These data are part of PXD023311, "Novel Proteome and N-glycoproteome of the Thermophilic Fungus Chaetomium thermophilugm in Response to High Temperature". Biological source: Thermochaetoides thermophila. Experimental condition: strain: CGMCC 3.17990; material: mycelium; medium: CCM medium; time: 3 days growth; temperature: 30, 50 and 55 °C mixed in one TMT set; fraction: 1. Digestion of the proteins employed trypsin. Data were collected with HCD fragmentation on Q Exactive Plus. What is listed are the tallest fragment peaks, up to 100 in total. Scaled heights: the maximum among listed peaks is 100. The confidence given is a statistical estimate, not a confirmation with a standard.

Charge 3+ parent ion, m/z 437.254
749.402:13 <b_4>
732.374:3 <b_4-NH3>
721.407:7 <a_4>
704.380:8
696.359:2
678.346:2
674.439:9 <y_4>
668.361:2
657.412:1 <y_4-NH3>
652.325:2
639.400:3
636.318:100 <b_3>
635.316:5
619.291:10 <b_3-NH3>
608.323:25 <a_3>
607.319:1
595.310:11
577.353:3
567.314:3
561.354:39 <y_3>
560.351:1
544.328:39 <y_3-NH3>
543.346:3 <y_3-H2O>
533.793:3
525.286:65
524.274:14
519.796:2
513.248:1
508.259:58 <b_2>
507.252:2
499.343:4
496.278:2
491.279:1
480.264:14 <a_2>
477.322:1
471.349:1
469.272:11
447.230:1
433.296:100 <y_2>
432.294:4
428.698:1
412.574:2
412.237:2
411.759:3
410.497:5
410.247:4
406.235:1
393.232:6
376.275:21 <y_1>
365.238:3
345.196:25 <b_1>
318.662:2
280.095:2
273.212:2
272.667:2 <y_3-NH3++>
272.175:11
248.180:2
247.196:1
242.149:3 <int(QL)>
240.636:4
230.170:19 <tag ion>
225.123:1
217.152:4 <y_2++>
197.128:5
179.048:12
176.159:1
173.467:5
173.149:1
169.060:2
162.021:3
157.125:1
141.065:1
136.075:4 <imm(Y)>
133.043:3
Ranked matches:
1. (tmt)-DYQLQGK(tmt): 99%
Modified residues: a TMT 6/10/11-plex tag on the N-terminus and a TMT 6/10/11-plex tag on K7
Monoisotopic mass: 1308.7443 Da
Share of listed intensity explained: 67%
Cleavages seen: 6 of 6
Protein: D-isomer specific 2-hydroxyacid dehydrogenase NAD-binding domain-containing protein (CTHT_0064520, G0SEP8)
Measured neutral mass: 1308.740 Da